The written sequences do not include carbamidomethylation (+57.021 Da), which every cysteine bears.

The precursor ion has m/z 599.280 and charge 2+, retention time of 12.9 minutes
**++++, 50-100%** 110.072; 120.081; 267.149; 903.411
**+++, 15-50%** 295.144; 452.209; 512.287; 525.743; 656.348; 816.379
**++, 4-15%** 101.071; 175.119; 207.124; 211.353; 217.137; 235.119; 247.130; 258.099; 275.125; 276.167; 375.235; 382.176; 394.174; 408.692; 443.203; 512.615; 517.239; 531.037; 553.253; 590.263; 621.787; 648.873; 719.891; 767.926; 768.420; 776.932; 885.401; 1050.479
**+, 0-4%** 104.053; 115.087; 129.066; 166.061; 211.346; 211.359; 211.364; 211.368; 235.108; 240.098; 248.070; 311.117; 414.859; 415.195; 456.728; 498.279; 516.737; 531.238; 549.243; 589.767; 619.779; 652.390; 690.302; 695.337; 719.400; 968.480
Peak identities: 175.12 [y1]; 276.17 [y2]; 375.24 [y3]; 656.35 [y6]; 816.38 [y7]; 408.69 [y7++]; 903.41 [y8]; 452.21 [y8++]; 1050.48 [y9]; 525.74 [y9++]; 295.14 [b2]; 382.18 [b3]; 885.40 [y8-H2O]; 443.20 [y8-H2O++]; 516.74 [y9-H2O++]; 267.15 [a2]; 235.11 [int. FS]; 248.07 [int. SC]; 110.07 [imm(H)]; 120.08 [imm(F)]
Possible identities:
1. FFSCGSHVTR: 0.99
Chemical formula: C52H76N16O15S
Monoisotopic mass: 1196.5397 Da
Cleavages seen: 7 of 9
Protein's organism: Homo sapiens
Precursor neutral mass: 1196.545 Da
Residues whose order the peaks leave open: G5-H7

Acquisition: The sample was obtained from Homo sapiens. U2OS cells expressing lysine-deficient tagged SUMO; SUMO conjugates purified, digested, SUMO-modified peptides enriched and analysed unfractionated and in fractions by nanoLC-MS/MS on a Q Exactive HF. Experimental condition: strain: U2OS; material: cells; method: Q Exactive HF; fraction: F6. The digest was prepared with trypsin. Ions fragmented via HCD.